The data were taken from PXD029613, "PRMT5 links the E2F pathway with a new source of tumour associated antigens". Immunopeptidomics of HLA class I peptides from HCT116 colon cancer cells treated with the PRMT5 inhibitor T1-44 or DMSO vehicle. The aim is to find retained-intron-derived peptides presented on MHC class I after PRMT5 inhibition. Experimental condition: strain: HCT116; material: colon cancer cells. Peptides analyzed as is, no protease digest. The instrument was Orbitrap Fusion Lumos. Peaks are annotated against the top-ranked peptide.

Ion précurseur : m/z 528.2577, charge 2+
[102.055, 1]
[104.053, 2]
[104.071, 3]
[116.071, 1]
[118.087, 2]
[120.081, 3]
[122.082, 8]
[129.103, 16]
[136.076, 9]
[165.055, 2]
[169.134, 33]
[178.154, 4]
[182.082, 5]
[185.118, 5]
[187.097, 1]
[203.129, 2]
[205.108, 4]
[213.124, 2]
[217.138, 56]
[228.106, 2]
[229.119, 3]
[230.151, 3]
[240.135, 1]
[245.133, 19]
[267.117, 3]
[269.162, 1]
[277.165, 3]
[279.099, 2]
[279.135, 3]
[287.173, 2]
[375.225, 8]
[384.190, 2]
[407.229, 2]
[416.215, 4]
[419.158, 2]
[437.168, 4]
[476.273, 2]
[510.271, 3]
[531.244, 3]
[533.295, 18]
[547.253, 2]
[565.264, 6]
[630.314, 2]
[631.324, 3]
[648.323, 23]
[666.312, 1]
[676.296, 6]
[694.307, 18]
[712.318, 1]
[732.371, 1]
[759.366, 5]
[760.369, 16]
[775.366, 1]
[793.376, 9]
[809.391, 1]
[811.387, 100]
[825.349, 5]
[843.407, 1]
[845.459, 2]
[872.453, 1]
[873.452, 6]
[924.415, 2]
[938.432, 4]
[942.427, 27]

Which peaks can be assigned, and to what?
y1 = 118.087 | y3 = 375.225 | y4 = 476.273 | y5 = 533.295 | y6 = 648.323 | y7 = 811.387 | y8 = 942.427 | b2 = 245.133 | b7 = 809.391 | b8 = 938.432 | y2-H2O = 229.119 | y6-H2O = 630.314 | y7-H2O = 793.376 | y8-H2O = 924.415 | a2 = 217.138 | int(TK) = 230.151 | int(GTK-H2O) = 269.162 | int(YD) = 279.099 | int(GTK) = 287.173 | int(GTKE) = 416.215 | int(YDGT) = 437.168 | imm(E) = 102.055 | imm(M) = 104.053 | imm(Y) = 136.076

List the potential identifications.
LMYDGTKEV
Estimated probability: 99%
Alternatives: n/a

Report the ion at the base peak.
The ion at m/z 811.387 is y7, corresponding to the last 7 residues (YDGTKEV), charge 1+.